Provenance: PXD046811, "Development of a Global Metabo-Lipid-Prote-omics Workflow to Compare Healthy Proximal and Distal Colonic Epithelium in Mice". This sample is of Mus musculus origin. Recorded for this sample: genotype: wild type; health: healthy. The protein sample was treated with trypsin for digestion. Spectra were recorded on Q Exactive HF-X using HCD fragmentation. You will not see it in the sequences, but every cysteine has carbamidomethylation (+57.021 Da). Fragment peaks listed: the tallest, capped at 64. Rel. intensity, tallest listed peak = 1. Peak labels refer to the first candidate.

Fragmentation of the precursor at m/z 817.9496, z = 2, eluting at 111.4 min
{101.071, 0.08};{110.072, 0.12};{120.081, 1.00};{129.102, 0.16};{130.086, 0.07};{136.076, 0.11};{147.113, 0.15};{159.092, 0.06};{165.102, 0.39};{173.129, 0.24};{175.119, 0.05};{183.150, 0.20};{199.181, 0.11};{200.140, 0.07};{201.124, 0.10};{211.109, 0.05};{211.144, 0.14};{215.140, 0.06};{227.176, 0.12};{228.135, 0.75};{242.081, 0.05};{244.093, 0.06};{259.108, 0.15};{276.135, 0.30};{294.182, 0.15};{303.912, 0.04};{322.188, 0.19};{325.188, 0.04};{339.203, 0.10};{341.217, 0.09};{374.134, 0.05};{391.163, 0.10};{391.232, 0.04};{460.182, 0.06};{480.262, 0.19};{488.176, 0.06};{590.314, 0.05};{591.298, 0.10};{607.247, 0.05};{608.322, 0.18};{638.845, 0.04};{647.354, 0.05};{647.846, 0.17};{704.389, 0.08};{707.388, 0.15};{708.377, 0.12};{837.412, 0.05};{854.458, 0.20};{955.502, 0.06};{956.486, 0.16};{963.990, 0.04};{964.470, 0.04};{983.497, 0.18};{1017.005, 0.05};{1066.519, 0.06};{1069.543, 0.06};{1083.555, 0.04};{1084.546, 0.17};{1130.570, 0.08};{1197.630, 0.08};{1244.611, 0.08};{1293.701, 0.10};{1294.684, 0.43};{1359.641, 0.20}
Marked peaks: 175.119 -> y1 +R, 322.188 -> y2 +F, 707.388 -> y6, 854.458 -> y7 +F, 955.502 -> y8 +T, 1084.546 -> y9 +Q(+0.98), 1197.630 -> y10 +I, 1294.684 -> y11 +P, 647.846 -> y11++, 704.389 -> y12++ +L, 228.135 -> b2 +IN, 341.217 -> b3 +L, 590.314 -> y10-H2O++, 638.845 -> y11-H2O++, 211.109 -> b2-NH3, 200.140 -> a2, 183.150 -> LP-CO internal, 211.144 -> LP internal, 325.188 -> NLP internal, 120.081 -> Imm-F
ID: INLPIQ(+0.98)TFSALNFR
Estimated confidence: 0.55
Other possibilities: INLPIQTFSALN(+0.98)FR (prob. 0.10)
These differ only in where the modification sits.
Observed mass: 1633.885 Da